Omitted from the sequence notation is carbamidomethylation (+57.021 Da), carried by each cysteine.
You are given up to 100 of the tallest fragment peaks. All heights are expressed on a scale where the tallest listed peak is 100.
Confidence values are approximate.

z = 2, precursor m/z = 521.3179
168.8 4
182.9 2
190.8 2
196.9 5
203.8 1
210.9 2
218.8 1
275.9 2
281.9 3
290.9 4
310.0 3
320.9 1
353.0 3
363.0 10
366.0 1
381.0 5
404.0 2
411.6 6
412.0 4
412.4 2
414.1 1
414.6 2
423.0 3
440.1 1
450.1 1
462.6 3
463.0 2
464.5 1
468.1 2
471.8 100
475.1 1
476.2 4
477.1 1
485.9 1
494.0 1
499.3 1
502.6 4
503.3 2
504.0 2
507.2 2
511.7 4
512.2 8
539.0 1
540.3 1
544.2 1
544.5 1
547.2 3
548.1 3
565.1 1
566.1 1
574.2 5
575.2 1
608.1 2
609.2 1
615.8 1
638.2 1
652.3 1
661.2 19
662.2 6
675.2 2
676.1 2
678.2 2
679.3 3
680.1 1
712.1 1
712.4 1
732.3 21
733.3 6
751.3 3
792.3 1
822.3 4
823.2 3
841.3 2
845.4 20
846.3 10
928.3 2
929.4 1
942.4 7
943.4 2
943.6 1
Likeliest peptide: VPLASGLLSGK, 99%
PTMs: none; Formula: C47H84N12O14; Calculated monoisotopic mass: 1040.6230 Da; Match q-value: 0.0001; Precursor neutral mass: 1040.621 Da; Residues whose order the peaks leave open: G6-L7, S9-K11
Peak identities:
m/z 196.9: b2
m/z 290.9: y3
m/z 310.0: b3
m/z 353.0: a4
m/z 363.0: b4-H2O
m/z 381.0: b4
m/z 404.0: y4
m/z 471.8: y10(2+)
m/z 512.2: parent-H2O(2+)
m/z 574.2: y6
m/z 575.2: y6 isotope
m/z 661.2: y7
m/z 662.2: y7 isotope
m/z 732.3: y8
m/z 751.3: b8
m/z 845.4: y9
m/z 846.3: y9 isotope
m/z 942.4: y10
m/z 943.4: y10 isotope

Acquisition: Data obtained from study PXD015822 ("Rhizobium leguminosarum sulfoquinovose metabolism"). The material is from Rhizobium cf. leguminosarum. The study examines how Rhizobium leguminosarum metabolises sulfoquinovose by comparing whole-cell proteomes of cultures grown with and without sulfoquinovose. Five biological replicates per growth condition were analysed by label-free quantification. Experimental condition: material: whole cell lysate; treatment: sulfoquinovose. Protein cleavage by trypsin. Instrument and fragmentation method: LTQ Orbitrap Elite, CID. Expect fragment mass errors of up to 0.5 m/z.